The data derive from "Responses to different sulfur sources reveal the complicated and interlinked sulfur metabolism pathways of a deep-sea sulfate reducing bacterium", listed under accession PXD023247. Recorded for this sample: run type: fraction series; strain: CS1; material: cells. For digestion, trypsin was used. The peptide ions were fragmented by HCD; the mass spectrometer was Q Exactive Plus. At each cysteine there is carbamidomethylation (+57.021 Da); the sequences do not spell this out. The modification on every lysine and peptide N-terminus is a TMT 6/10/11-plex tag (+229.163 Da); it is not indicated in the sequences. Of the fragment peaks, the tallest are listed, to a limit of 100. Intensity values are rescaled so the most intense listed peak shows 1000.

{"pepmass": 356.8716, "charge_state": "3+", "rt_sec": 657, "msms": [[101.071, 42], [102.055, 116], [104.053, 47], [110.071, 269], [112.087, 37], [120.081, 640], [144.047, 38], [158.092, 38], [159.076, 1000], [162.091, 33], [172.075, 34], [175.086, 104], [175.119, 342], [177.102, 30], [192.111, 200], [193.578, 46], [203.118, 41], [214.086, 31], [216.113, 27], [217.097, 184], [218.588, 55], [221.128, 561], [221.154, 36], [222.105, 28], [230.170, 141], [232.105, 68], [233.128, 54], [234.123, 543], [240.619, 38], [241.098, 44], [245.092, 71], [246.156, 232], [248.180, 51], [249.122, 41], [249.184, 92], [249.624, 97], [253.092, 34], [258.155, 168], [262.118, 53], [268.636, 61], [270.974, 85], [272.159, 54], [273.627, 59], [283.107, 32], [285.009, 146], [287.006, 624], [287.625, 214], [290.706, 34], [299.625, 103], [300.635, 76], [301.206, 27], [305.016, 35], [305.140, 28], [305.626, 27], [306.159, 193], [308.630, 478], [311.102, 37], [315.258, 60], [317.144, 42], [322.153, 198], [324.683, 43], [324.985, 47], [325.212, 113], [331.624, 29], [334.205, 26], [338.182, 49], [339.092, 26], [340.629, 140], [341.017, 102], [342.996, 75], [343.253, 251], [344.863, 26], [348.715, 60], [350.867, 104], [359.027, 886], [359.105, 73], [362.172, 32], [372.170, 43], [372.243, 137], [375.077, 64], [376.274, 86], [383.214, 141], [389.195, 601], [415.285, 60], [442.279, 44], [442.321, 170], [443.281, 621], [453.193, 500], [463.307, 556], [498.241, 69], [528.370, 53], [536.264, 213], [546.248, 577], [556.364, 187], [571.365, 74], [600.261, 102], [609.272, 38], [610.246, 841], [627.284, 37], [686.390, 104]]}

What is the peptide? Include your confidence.
  LVEDHAR [near certain]

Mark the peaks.
102.055 [E immonium] | 110.071 [H immonium] | 112.087 [R-NH3 immonium] | 158.092 [y1-NH3] | 175.119 [y1] | 192.111 [y3(2+)] | 230.170 [intact tag] | 240.619 [y4-H2O(2+)] | 246.156 [y2] | 249.624 [y4(2+)] | 305.140 [y5-H2O(2+)] | 315.258 [a1] | 343.253 [b1] | 350.867 [precursor-H2O(3+)] | 383.214 [y3] | 442.321 [b2] | 498.241 [y4] | 571.365 [b3] | 609.272 [y5-H2O] | 627.284 [y5] | 686.390 [b4]

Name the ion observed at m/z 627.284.
Ion y5 is the peak at m/z 627.284: the last 5 residues (EDHAR), charge 1+.

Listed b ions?
b1, b2, b3 and b4.

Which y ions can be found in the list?
y1, y2, y3, y4 and y5.